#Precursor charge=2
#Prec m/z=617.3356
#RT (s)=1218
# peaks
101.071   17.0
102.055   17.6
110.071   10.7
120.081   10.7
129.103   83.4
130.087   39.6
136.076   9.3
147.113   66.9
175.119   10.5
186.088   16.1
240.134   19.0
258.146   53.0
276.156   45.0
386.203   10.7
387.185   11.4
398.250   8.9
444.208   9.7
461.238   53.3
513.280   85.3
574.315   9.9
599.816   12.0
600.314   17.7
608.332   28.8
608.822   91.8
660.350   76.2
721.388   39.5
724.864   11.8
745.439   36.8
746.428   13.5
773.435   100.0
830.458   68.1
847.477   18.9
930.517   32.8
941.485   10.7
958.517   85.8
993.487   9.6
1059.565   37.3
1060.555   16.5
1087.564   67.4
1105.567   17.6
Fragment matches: {"147.113": "y1", "276.156": "y2", "461.238": "y4", "721.388": "y6", "398.250": "b3", "513.280": "b4", "660.350": "b5", "773.435": "b6", "830.458": "b7", "958.517": "b8", "1087.564": "b9", "129.103": "y1-H2O", "130.087": "y1-NH3", "258.146": "y2-H2O", "386.203": "y3-H2O", "387.185": "y3-NH3", "444.208": "y4-NH3", "941.485": "b8-NH3", "745.439": "a6", "930.517": "a8", "1059.565": "a9", "608.332": "precursor-H2O^2", "608.822": "precursor-NH3^2", "186.088": "internal-GQ", "101.071": "imm(Q)", "102.055": "imm(E)", "120.081": "imm(F)"}
Best hit: RLQDFIGQEK (high, 99%)
Theoretical neutral mass: 1232.6513 Da; Error: +4.3 ppm; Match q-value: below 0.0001; Protein: Holliday junction branch migration complex subunit RuvB (ruvB, A0A1M6H730); Observed mass: 1232.657 Da

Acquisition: Sample organism: Desulfofundulus sp. TPOSR. Sample conditions: strain: TPOSR (DSM 110707); genome: GCF_011393055.1; material: cells; treatment: lactate (20 mM) as electron donor; time: mid-exponential phase. Protein cleavage by trypsin. Note that the data were acquired on Orbitrap Exploris 480 with HCD fragmentation.